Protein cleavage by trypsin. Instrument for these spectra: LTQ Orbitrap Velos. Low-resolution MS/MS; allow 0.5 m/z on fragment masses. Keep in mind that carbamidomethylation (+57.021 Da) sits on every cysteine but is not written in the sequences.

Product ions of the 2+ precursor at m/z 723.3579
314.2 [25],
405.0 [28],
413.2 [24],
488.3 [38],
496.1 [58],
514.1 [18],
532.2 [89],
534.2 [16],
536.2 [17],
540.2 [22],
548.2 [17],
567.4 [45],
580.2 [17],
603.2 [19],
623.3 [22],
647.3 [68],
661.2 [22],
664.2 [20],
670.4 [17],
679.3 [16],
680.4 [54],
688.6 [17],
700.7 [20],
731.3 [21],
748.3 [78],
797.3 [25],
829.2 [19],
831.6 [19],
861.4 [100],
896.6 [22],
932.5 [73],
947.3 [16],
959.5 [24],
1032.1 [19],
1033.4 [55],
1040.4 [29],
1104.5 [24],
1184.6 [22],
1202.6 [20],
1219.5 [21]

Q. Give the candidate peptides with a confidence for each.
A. AAGAAATAITDPMER (prob. 99%)

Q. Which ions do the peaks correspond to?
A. 861.4 -> y7 | 532.2 -> y4 | 748.3 -> y6 | 932.5 -> y8 | 647.3 -> y5 | 1033.4 -> y9 | 680.4 -> b9-H2O | 567.4 -> b8-H2O | 314.2 -> a5 | 413.2 -> b6 | 1104.5 -> y10 | 731.3 -> y6-NH3 | 514.1 -> b7 or y4-H2O | 670.4 -> a9